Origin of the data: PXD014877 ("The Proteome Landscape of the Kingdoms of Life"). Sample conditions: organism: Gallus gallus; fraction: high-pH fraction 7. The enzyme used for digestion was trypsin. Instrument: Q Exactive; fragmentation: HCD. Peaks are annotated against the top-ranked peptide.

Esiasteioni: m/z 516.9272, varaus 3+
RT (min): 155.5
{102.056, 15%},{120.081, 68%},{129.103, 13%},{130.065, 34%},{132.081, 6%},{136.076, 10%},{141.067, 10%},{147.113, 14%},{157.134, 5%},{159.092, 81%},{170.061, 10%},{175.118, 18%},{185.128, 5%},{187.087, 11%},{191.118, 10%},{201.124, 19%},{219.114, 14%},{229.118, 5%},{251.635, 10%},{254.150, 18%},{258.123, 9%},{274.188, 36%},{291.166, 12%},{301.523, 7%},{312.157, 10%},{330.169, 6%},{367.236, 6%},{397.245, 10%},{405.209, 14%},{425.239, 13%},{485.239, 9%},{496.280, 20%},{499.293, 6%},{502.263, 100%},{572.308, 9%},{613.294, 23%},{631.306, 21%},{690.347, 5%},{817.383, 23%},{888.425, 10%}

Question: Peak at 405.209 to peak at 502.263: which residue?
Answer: The residue matching the gap of 97.054 is proline (P), residue mass 97.053.

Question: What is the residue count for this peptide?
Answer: Residues: 14.

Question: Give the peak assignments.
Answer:
502.263: y5
159.092: imm W
120.081: imm F
613.294: y6-H2O
817.383: y7
631.306: y6
496.280: b5-H2O
201.124: internal SI
102.056: a1
405.209: y4
147.113: y1
219.114: internal AF
425.239: b4-H2O
129.103: y1-H2O
291.166: y3
191.118: internal AF-CO
888.425: y8
312.157: b3-H2O
251.635: y5 2+
485.239: y5-NH3
258.123: internal AW
330.169: b3
185.128: internal IA
157.134: internal IA-CO

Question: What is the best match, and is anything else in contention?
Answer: ESIIAFAWEPNGSK (confidence 99%)

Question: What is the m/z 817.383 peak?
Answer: The identity of the m/z 817.383 peak is y7: the last 7 residues (WEPNGSK), charge 1+.

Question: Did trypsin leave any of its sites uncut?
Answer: None.

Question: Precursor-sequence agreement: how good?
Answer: Calculation gives m/z 516.9279, hence an error of -1.4 ppm.